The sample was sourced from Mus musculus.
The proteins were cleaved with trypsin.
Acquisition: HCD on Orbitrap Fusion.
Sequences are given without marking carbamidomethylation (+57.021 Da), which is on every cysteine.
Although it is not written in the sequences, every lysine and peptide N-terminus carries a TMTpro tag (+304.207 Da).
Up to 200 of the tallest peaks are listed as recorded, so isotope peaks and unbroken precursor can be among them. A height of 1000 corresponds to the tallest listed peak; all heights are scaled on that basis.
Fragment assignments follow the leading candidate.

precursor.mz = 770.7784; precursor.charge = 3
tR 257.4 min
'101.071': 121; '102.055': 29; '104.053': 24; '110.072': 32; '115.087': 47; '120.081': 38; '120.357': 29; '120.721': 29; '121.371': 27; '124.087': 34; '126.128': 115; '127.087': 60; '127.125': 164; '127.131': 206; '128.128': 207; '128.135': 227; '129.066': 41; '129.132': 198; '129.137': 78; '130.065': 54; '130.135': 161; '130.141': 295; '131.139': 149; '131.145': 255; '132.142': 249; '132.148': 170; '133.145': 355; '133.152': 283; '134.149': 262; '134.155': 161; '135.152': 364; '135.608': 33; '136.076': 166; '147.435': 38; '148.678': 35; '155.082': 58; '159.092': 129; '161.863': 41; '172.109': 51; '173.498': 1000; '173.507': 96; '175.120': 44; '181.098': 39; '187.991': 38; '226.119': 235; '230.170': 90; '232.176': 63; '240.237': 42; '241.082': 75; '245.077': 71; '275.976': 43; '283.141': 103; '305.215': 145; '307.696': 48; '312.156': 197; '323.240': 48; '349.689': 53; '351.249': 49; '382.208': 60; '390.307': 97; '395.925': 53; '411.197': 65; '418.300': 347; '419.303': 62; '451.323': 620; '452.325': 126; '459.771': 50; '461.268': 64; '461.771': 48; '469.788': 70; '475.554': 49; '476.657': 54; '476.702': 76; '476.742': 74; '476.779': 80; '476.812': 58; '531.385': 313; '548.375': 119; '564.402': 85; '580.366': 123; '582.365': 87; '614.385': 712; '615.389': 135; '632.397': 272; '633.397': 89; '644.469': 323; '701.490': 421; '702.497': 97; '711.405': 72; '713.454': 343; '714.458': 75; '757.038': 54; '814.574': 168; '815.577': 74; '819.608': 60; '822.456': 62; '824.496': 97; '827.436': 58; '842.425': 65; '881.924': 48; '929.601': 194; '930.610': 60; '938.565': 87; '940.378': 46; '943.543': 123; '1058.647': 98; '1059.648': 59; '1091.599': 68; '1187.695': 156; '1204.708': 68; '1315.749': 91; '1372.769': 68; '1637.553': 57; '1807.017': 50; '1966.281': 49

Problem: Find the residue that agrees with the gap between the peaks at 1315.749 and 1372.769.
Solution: A gap of 57.020 fits glycine (G), residue mass 57.021.

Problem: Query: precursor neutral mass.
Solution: 2309.313 Da, obtained as 3 × (m/z − 1.00728).

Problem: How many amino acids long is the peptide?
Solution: Residue count: 15.

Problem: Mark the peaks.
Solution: [(451.323, "y1"), (614.385, "y2"), (307.696, "y2²⁺"), (713.454, "y3"), (938.565, "y5"), (469.788, "y5²⁺"), (418.300, "b1"), (531.385, "b2"), (644.469, "b3"), (701.490, "b4"), (814.574, "b5"), (929.601, "b6"), (1058.647, "b7"), (1187.695, "b8"), (1315.749, "b9"), (1372.769, "b10"), (390.307, "a1"), (127.087, "int(GP-CO)"), (155.082, "int(GP)"), (226.119, "int(PQ)"), (245.077, "int(DE)"), (283.141, "int(QGP)"), (382.208, "int(GPQV)"), (411.197, "int(QGPQ)"), (101.071, "imm Q"), (102.055, "imm E"), (136.076, "imm Y"), (305.215, "cleaved tag"), (126.128, "tag reporter"), (127.125, "tag reporter"), (127.131, "tag reporter"), (128.128, "tag reporter"), (128.135, "tag reporter"), (129.132, "tag reporter"), (129.137, "tag reporter"), (130.135, "tag reporter"), (130.141, "tag reporter"), (131.139, "tag reporter"), (131.145, "tag reporter"), (132.142, "tag reporter"), (132.148, "tag reporter"), (133.145, "tag reporter"), (133.152, "tag reporter"), (134.149, "tag reporter"), (134.155, "tag reporter"), (135.152, "tag reporter"), (419.303, "b1+i"), (452.325, "y1+i"), (615.389, "y2+i"), (702.497, "b4+i"), (714.458, "y3+i"), (815.577, "b5+i"), (930.610, "b6+i"), (1059.648, "b7+i")]

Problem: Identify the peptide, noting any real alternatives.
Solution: ILIGIDEEQGPQVYK (very high)

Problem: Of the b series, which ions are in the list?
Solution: b1, b2, b3, b4, b5, b6, b7, b8, b9 and b10.

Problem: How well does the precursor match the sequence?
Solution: Taking 770.7782 as the calculated m/z, the error equals +0.2 ppm.